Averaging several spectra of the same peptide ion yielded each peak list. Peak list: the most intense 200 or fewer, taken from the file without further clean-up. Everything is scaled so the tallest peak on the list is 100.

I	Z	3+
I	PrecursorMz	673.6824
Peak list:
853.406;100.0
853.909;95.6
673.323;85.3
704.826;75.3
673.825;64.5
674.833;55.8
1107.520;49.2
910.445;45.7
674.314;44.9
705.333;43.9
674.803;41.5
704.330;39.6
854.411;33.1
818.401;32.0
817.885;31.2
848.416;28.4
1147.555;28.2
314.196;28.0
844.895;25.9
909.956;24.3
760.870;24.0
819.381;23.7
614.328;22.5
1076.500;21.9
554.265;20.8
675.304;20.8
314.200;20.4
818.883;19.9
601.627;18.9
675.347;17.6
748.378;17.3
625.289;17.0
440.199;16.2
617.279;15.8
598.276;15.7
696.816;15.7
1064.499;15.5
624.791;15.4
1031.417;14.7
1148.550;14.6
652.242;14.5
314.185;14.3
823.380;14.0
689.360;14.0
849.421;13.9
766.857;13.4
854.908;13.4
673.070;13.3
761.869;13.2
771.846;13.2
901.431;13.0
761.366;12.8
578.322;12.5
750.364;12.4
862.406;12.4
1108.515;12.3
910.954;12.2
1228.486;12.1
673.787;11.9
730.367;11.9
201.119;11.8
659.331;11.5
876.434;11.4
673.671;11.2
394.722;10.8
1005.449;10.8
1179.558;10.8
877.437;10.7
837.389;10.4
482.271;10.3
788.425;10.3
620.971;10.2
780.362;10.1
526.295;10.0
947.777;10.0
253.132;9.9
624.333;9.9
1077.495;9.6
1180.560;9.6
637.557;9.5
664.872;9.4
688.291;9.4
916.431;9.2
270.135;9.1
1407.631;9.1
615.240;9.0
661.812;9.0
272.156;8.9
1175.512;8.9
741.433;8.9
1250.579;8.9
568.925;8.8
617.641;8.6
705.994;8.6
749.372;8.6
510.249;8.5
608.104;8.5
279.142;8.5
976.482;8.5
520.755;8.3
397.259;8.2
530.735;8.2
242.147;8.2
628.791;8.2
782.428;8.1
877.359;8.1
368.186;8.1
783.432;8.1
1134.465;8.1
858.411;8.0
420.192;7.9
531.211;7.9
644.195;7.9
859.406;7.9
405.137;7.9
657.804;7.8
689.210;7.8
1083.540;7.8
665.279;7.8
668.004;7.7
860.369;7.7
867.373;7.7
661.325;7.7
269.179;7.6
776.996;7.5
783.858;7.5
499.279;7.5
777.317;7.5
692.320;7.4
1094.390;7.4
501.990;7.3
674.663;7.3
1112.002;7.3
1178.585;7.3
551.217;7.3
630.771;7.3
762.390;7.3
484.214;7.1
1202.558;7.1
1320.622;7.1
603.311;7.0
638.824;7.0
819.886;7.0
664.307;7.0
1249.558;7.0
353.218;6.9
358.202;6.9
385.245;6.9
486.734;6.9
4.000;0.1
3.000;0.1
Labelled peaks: 397.259 is y3+, 526.295 is y4+, 741.433 is y6+, 1064.499 is y8+, 1178.585 is y9+, 1249.558 is y10+, 625.289 is y10++, 1320.622 is y11+, 1407.631 is y12+, 704.330 is y12++, 760.870 is y13++, 817.885 is y14++, 853.406 is y15++, 909.956 is y16++, 201.119 is b2+, 314.200 is b3+, 385.245 is b4+, 499.279 is b5+, 844.895 is y15-NH3++, 901.431 is y16-NH3++, 482.271 is b5-NH3+, 668.004 is precursor-NH3+++, 673.671 is precursor+++, 272.156 is internal LSA, 761.366 is y13++ isotope, 761.869 is y13++ 2nd isotope, 853.909 is y15++ isotope, 854.411 is y15++ 2nd isotope, 854.908 is y15++ 3rd isotope, 910.445 is y16++ isotope, 910.954 is y16++ 2nd isotope, 1250.579 is y10+ isotope
Peptide call: SLIANLSAANC[Carbamidomethyl]YKSEHLK (confident, 99%)
Elemental formula: C87H143N25O28S
Intensity explained: 28%
Order not fixed by the main ion series: S1-L2, C11-Y12, K13-S14, H16-K18

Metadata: The sample is from Zea mays. Tandem mass spectra were obtained by CID.